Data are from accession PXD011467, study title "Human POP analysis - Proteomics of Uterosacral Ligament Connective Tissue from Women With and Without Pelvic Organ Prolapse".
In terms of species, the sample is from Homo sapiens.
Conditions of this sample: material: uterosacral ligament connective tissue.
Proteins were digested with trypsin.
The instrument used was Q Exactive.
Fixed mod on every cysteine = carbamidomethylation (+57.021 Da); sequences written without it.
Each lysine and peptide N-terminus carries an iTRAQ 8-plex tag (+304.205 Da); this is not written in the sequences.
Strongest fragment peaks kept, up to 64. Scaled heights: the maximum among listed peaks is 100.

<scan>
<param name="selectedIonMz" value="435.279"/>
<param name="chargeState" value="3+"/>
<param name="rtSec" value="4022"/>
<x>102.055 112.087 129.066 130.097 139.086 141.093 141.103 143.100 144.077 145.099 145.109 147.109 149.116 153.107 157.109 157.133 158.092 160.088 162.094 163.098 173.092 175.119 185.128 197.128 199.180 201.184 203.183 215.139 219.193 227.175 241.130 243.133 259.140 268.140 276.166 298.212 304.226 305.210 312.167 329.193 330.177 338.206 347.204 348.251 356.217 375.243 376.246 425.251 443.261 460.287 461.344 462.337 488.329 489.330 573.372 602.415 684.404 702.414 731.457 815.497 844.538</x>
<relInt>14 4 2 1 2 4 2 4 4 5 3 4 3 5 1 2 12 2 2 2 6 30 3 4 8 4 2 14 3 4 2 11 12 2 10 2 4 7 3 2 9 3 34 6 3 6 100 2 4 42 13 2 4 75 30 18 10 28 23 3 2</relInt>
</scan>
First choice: ALIEILATR - 0.99
PTMs: only the fixed ones
Elemental formula: C52[13C]7H106N15[15N]O16
Monoisotopic mass: 1302.8178 Da
Matched intensity: 85%
Precursor neutral mass: 1302.815 Da
Residues the ladder does not order: none
Fragment annotation: 175.119 [y(1)], 276.166 [y(2)], 347.204 [y(3)], 460.287 [y(4)], 573.372 [y(5)], 702.414 [y(6)], 815.497 [y(7)], 376.246 [b(1)], 489.330 [b(2)], 602.415 [b(3)], 731.457 [b(4)], 844.538 [b(5)], 157.109 [y(1)-H2O], 158.092 [y(1)-NH3], 259.140 [y(2)-NH3], 329.193 [y(3)-H2O], 330.177 [y(3)-NH3], 443.261 [y(4)-NH3], 684.404 [y(6)-H2O], 348.251 [a(1)], 157.133 [internal LA-CO], 173.092 [internal AT], 185.128 [internal LA], 199.180 [internal LI-CO], 215.139 [internal IE-CO], 227.175 [internal LI], 243.133 [internal IE], 298.212 [internal ILA], 338.206 [internal LIE-H2O], 356.217 [internal LIE], 102.055 [imm. E], 112.087 [imm. R-NH3], 305.210 [tag ion]